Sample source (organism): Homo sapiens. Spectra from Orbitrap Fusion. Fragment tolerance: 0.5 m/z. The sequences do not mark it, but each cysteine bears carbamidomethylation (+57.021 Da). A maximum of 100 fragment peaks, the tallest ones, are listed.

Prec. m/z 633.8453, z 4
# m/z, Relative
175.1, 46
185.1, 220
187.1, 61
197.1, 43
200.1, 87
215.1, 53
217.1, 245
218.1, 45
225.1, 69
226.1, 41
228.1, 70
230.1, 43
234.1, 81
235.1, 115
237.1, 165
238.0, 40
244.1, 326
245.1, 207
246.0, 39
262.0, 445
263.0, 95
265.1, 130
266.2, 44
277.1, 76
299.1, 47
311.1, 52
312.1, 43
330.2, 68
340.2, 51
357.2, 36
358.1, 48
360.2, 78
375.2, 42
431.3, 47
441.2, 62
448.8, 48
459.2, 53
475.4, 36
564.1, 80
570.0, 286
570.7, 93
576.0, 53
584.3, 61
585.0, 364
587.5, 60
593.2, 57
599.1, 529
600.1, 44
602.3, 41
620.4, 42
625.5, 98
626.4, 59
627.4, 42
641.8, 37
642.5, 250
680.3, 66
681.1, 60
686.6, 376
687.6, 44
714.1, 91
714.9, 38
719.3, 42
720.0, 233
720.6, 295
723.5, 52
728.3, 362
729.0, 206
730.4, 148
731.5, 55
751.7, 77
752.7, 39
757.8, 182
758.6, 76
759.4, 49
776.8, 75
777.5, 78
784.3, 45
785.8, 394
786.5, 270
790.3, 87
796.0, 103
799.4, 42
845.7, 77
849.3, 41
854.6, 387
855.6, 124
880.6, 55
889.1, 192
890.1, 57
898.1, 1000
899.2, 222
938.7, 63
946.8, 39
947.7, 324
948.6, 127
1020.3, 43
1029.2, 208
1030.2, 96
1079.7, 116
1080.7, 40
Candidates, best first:
  FNLTYVSHDGDDK[+8.0142]K[+8.0142]R[+10.0083]PVIVHR[+10.0083] (almost certain)
Molecular formula: C87[13C]24H174N22[15N]12O32; Cleavages seen: 13 of 20; Protein: Threonine--tRNA ligase 1, cytoplasmic (TARS1, P26639); Position in protein: 571-591
Peak identities: y1 (185.1) | y6 (730.4) | y9^2 (585.0) | y10^2 (642.5) | y12^2 (728.3) | y13^2 (785.8) | y14^2 (854.6) | y14^3 (570.0) | y15^2 (898.1) | y15^3 (599.1) | y16^2 (947.7) | y17^2 (1029.2) | y17^3 (686.6) | y18^2 (1079.7) | y19^3 (757.8) | y20^3 (796.0) | b2 (262.0) | b3 (375.2) | b11^2 (625.5) | y15-H2O^2 (889.1) | b2-H2O (244.1) | a2 (234.1) | y6 isotope (731.5)